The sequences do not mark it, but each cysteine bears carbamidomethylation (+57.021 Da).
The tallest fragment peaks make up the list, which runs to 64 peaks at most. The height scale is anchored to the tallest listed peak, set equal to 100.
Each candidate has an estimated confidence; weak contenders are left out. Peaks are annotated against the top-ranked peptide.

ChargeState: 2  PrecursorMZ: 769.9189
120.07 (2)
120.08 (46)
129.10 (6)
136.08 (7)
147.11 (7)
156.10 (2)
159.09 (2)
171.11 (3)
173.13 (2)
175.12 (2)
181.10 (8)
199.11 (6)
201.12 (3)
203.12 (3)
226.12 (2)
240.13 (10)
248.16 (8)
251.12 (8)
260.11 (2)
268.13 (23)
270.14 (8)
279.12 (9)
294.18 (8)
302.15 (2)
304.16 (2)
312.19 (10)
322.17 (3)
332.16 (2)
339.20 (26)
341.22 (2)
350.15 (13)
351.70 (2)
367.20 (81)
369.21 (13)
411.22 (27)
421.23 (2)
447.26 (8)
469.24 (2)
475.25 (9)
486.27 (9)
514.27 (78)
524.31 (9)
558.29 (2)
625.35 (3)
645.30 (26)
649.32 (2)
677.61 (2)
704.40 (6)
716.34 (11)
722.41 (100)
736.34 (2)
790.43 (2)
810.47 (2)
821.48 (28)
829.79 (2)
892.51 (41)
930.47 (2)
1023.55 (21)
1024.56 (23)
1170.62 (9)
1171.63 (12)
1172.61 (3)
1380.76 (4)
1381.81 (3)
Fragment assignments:
147.11 y1 +K
248.16 y2 +T
411.22 y3 +Y
524.31 y4 +I
625.35 y5 +T
722.41 y6 +P
821.48 y7 +V
892.51 y8 +A
1023.55 y9 +M
1170.62 y10 +F
156.10 b1 +[Acetyl]-I
270.14 b2 +N
369.21 b3 +V
129.10 y1-H2O
704.40 y6-H2O
341.22 a3
171.11 int AV
181.10 int PT-H2O
199.11 int PT
251.12 int FM-CO
279.12 int FM
294.18 int PTI-H2O
302.15 int MAV
312.19 int PTI
350.15 int FMA
475.25 int PTIY
120.08 Imm-F
136.08 Imm-Y
1024.56 y9 isotope
Sequences that fit:
  [Acetyl]-INVFMAVPTIYTK (99%)
Theoretical neutral mass: 1537.8214 Da
Explained intensity: 57%
Cleavages seen: 12 of 12
From protein: Malonate--CoA ligase ACSF3, mitochondrial (ACSF3, Q4G176)
Protein's organism: Homo sapiens
Observed mass: 1537.823 Da
Order not fixed by the main ion series: none

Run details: Sample from Homo sapiens. The peptides result from digestion with trypsin. Ion dissociation was performed by HCD.